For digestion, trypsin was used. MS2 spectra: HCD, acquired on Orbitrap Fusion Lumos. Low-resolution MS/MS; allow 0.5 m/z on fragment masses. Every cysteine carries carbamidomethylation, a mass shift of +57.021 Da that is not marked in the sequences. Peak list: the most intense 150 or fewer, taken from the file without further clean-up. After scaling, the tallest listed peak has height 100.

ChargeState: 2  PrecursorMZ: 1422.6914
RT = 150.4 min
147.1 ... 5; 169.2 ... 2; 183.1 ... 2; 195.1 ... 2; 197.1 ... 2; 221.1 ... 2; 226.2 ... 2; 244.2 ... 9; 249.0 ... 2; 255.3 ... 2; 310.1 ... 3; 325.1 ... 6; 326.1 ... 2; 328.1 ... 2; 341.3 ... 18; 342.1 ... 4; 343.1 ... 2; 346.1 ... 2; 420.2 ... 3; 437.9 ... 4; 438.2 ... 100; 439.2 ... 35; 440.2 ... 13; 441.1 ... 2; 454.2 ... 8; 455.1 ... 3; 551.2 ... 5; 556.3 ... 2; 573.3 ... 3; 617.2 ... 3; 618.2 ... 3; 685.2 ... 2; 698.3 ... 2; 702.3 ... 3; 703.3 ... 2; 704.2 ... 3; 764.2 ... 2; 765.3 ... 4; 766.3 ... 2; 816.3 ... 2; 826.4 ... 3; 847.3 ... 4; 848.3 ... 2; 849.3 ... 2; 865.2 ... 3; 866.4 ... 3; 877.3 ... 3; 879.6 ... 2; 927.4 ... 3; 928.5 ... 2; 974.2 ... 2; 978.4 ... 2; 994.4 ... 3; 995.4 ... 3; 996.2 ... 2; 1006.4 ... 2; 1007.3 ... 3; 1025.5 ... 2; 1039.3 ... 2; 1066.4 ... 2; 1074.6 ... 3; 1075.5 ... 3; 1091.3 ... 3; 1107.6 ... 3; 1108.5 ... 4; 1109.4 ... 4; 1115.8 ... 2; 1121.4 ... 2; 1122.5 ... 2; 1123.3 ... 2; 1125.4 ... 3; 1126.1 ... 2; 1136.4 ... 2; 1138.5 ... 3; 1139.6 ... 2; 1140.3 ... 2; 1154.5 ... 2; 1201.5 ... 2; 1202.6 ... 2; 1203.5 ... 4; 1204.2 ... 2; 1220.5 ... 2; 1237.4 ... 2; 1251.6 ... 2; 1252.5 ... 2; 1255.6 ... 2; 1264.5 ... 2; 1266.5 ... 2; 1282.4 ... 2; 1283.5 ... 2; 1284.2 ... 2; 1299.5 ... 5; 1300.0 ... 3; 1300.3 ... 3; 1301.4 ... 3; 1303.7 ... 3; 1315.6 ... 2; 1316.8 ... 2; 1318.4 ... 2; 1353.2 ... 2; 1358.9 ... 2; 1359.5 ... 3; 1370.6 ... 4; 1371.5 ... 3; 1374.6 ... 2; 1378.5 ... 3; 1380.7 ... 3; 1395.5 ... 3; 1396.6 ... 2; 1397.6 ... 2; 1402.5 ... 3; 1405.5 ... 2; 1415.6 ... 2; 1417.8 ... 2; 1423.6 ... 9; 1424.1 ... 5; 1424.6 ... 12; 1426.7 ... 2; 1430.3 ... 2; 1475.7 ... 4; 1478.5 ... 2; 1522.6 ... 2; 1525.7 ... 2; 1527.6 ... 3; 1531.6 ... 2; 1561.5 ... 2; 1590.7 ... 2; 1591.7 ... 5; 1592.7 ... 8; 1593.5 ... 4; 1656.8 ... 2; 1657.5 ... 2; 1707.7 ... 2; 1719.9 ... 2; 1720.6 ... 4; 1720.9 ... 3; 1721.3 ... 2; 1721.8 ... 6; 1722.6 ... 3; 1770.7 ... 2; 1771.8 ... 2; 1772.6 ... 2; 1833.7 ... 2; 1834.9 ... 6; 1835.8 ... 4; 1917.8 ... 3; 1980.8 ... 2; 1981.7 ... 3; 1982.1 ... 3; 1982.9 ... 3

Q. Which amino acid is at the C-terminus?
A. Lysine (K)

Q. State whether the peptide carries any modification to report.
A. Yes. Present: oxidation on M15.

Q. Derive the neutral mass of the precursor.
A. In daltons, 2843.368, from (m/z − 1.00728) × 2.

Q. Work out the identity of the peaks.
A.
147.1,y_1
244.2,y_2
341.3,y_3
438.2,y_4
551.2,y_5
826.4,y_7
927.4,y_8
1074.6,y_9
1202.6,y_10
1475.7,y_12
249.0,b_2
346.1,b_3
573.3,b_5
702.3,b_6
1770.7,b_14
1917.8,b_15
420.2,y_4-H2O
556.3,b_5-NH3
847.3,b_7-H2O
994.4,b_8-H2O
995.4,b_8-NH3
1107.6,b_9-H2O
1108.5,b_9-NH3
439.2,y_4 iso1
928.5,y_8 iso1
996.2,b_8-NH3 iso1
1771.8,b_14 iso1

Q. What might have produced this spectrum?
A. TFPVQEYFLEDCIQM[Oxidation]TQFIPPPK, high, 99%